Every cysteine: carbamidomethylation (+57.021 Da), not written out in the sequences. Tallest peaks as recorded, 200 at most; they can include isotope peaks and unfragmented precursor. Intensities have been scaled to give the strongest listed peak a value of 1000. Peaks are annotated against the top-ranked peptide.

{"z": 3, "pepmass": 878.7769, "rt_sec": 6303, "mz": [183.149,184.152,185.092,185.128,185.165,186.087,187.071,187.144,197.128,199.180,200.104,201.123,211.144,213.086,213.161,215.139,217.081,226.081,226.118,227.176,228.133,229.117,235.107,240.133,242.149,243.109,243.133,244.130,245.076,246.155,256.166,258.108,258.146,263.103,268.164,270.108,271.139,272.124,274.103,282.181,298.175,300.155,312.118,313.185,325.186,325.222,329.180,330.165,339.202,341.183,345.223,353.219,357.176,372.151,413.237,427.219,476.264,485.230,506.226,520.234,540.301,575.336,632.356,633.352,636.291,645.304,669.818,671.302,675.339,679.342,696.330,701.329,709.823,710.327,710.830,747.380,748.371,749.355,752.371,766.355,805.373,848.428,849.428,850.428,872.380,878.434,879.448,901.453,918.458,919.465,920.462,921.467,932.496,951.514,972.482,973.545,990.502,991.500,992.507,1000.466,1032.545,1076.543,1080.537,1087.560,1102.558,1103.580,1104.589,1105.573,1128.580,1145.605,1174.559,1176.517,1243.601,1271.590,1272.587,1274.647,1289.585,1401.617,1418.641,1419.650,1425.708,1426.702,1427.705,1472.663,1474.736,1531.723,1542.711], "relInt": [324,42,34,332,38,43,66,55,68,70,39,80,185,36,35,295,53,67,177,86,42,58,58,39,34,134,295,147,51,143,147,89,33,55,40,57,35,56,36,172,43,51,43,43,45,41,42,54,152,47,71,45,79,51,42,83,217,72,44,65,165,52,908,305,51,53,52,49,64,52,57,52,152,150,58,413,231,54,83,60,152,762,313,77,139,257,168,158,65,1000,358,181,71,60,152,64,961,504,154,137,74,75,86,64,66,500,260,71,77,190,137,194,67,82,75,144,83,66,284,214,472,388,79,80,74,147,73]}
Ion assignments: 246.155: y2 | 345.223: y3 | 476.264: y4 | 575.336: y5 | 632.356: y6 | 747.380: y7 | 848.428: y8 | 919.465: y9 | 990.502: y10 | 1103.580: y11 | 243.133: b2 | 357.176: b3 | 485.230: b4 | 671.302: b6 | 645.304: b11^2+ | 1418.641: b12 | 709.823: b12^2+ | 1531.723: b13 | 901.453: y9-H2O | 972.482: y10-H2O | 1271.590: b11-H2O | 636.291: b11-H2O^2+ | 1401.617: b12-NH3 | 215.139: a2 | 329.180: a3 | 185.128: internal LA | 187.071: internal EG | 199.180: internal IL-CO | 201.123: internal LD-CO | 217.081: internal TD | 227.176: internal IL | 229.117: internal LD | 235.107: internal FD-CO | 243.109: internal NQ | 244.130: internal DK | 245.076: internal DE | 256.166: internal LAA | 258.108: internal QE | 263.103: internal FD | 272.124: internal DGV | 274.103: internal TDG | 300.155: internal EGL | 372.151: internal ENQ | 506.226: internal DKFD | 710.327: b12^2+ iso1 | 710.830: b12^2+ iso2 | 849.428: y8 iso1 | 850.428: y8 iso2 | 920.462: y9 iso1 | 921.467: y9 iso2 | 991.500: y10 iso1 | 992.507: y10 iso2 | 1104.589: y11 iso1 | 1272.587: b11-H2O iso1 | 1419.650: b12 iso1
Top hit: IENQEGLDKFDEILAATDGVMVAR
Match confidence: 0.99
Competing matches: none close
Modifications: none | Formula: C113H184N30O40S | Calculated mass: 2633.3007 Da | Share of listed intensity explained: 61% | Bonds covered: 16 of 23 | Observed mass: 2633.309 Da | Stretches of unproven order: I1-E2, E5-G6, L7-D11, A23-R24

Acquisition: The sample analysed here came from Phaeocystis antarctica. The study examines how the Antarctic haptophyte Phaeocystis antarctica responds to a matrix of iron and vitamin B12 conditions, testing whether it requires B12. Cultures were analysed by label-free shotgun proteomics with proteogenomics, which detected a B12-independent methionine synthase fusion protein (MetE-fusion). Tryptic digests of culture proteins; trap and C18 reverse-phase nano-LC (140 min gradient) on a Q Exactive Orbitrap, data-dependent top-10 MS2, label-free. The peptides result from digestion with trypsin. Which instrument? Q Exactive.